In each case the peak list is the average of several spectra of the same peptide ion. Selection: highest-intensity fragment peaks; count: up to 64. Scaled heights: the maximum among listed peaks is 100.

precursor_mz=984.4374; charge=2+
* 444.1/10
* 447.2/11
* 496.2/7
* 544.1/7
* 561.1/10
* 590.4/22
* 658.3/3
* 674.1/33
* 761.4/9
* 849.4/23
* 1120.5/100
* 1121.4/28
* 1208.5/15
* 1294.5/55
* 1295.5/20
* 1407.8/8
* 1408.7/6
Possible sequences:
1) DDSENLSSPSSTASSPSATK (high, 90%)
Formula: C77H126N22O38
Calculated mass: 1966.8603 Da
Fragment assignments:
| m/z | ion |
|---|---|
| 447.2 | b(4) |
| 544.1 | b(5)-NH3 |
| 561.1 | b(5) |
| 590.4 | y(6) |
| 674.1 | b(6) |
| 761.4 | b(7) or y(16) 2+ |
| 849.4 | y(9) |
| 1120.5 | y(12) |
| 1121.4 | y(12) M+1 |
| 1294.5 | y(14) |
| 1295.5 | y(14) M+1 |
| 1407.8 | y(15) |
| 1408.7 | y(15) M+1 |

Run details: The material is from Zea mays. Frag. method: HCD. Fragments were measured at unit resolution, so match them within 0.5 m/z.